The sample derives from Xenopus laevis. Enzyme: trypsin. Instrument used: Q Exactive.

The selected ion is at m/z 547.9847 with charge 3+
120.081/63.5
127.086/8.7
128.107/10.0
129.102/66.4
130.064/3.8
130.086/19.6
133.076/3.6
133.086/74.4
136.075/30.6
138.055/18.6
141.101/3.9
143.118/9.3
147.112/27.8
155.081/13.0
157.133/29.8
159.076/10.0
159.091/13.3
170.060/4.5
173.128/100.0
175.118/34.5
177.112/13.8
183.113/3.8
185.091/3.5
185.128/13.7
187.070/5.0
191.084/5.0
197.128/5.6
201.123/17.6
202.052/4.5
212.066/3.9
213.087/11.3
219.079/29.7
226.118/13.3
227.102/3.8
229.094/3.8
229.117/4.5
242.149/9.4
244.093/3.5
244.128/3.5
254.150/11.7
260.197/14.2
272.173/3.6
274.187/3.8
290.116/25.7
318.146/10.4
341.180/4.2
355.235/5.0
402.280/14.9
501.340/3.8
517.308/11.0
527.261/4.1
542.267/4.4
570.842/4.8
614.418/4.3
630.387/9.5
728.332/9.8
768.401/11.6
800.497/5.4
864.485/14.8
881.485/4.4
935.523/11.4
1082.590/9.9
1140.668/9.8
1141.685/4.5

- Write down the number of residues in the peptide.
  Peptide length = 14 residues.

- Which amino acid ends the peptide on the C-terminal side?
  Lysine, symbol K.

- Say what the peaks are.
  y1 at 147.112; y2 at 260.197; y4 at 501.340; y5 at 614.418; y6 at 800.497; y9 at 1140.668; y9^2+ at 570.842; b2 at 185.128; y1-18 at 129.102; y1-17 at 130.086; a2 at 157.133; immonium W at 159.091

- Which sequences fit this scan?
  LAM(+15.99)AVPDKWIQILK
Probability correct: 99%

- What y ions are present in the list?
  y1, y2, y4, y5, y6 and y9.

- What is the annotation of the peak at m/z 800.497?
  m/z 800.497: y6, the last 6 residues (WIQILK), charge 1+.